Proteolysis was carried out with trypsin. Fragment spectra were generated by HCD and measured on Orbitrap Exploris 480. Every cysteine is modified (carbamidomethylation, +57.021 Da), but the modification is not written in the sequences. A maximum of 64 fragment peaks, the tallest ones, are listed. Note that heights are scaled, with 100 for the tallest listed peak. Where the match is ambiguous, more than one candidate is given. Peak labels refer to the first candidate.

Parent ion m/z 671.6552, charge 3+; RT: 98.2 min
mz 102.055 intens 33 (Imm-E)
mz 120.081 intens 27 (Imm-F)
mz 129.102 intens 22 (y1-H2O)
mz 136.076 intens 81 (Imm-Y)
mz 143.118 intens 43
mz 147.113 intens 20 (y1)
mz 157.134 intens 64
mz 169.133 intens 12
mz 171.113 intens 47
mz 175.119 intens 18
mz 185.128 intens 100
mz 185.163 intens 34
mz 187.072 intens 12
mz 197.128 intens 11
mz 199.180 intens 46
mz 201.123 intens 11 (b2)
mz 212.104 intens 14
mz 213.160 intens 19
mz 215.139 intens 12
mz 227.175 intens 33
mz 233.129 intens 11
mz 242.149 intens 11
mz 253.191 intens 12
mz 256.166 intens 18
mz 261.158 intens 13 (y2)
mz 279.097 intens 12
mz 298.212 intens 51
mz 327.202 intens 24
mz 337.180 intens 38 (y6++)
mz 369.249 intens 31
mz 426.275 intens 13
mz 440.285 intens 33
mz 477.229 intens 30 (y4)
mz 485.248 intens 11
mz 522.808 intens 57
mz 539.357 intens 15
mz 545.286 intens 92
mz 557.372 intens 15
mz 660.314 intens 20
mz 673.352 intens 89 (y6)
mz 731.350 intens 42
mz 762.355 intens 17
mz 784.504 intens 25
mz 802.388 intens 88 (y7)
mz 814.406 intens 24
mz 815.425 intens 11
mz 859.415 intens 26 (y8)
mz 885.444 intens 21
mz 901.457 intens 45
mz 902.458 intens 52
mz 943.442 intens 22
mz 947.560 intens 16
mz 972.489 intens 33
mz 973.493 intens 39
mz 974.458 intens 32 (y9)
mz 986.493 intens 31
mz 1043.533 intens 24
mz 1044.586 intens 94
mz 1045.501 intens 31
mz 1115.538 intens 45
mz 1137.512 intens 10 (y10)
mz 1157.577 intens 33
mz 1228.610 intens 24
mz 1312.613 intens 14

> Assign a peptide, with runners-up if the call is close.
ISLEGFTGAYDGEPVSENK - 99%
Likely also present: ALLAAVAADPLCR, 2+, precursor 670.87. Ions: y1 175.12, b2 185.13, b3 298.21, b4 369.25, b5 440.29, b6 539.36, y4 545.29, y5 660.31, y6 731.35, y8 901.46, y9 972.49, y10 1043.53